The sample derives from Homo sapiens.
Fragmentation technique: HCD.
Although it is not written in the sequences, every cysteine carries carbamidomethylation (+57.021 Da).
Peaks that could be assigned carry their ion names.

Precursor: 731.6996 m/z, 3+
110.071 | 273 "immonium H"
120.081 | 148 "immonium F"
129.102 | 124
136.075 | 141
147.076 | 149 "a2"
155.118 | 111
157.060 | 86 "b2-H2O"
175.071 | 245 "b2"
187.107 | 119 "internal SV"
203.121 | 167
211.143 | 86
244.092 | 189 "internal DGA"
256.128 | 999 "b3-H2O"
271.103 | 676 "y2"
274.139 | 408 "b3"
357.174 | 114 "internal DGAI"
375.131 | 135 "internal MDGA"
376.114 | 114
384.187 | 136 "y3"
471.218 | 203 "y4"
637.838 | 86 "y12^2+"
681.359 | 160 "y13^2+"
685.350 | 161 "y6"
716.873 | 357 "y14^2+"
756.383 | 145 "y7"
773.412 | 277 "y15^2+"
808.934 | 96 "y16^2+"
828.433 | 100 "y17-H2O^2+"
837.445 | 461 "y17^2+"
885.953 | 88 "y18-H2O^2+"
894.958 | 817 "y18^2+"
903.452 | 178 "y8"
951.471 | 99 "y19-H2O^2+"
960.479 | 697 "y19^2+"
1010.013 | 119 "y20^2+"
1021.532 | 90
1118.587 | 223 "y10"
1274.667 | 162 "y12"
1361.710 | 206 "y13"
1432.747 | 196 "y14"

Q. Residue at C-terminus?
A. D (aspartate).

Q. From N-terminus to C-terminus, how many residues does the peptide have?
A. 22 residues long.

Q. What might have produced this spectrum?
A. SSVMDGAIASGVSKFATLSLHD (99%)

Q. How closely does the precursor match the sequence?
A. Theoretical m/z = 731.7001, thus error = -0.6 ppm.

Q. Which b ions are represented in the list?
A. b2 and b3.

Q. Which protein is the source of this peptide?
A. WD repeat-containing protein 20 (WDR20, Q8TBZ3), residues 447 to 468.

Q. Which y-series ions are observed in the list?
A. y2, y3, y4, y6, y7, y8, y10, y12, y13, y14, y15, y16, y17, y18, y19 and y20.